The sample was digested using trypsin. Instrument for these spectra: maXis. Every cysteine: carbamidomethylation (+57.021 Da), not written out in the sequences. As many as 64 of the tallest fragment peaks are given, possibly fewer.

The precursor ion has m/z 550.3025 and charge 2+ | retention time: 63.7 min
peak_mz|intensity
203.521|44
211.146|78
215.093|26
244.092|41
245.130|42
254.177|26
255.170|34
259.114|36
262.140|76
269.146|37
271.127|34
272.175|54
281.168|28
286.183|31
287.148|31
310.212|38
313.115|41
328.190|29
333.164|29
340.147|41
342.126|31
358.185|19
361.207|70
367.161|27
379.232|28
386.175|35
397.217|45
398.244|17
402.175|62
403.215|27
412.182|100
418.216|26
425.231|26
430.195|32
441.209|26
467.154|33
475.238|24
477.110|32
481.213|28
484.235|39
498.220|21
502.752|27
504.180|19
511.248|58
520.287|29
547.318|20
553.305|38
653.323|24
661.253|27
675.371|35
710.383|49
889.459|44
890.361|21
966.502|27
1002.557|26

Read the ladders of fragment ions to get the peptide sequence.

The precursor is at m/z 550.3025, its charge is 2+, and its neutral mass is 1098.590 Da.

y series, read from the C-terminus, beginning at water plus a proton (19.018):
y2 262.140: +243.122 = a gap that could be D + K, or R + S
y3 361.207: +99.067 = V
y5 547.318: +186.111 = a gap that could be S + V
y6 675.371: +128.053 = Q
y8 889.459: +214.088 = a gap that could be D + V
y9 1002.557: +113.098 = L/I
Taking the last y ion from MH+ leaves 97.04 = P

For the b series, read from the N-terminus and start from a proton (1.007):
b2 211.146: +210.139 = a gap that could be L/I + P
b3 310.212: +99.066 = V
b4 425.231: +115.019 = D
b5 553.305: +128.074 = Q

The steps fix PLVDQ[186.111 Da]V[243.122 Da], where a mass stands for residues that they leave open. Read L as L or I.

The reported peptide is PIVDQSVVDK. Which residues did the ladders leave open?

186.111: SV, 186.100 by calculation
243.122: DK, 243.122 by calculation
Total: 1098.592 Da calculated, 1098.590 Da from the precursor.

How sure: near certain
Labelled peaks:
211.146 → b2
262.140 → y2
361.207 → y3
889.459 → y8
553.305 → b5
310.212 → b3
675.371 → y6
430.195 → int(VDQS)
328.190 → int(IVD)
1002.557 → y9
425.231 → b4
547.318 → y5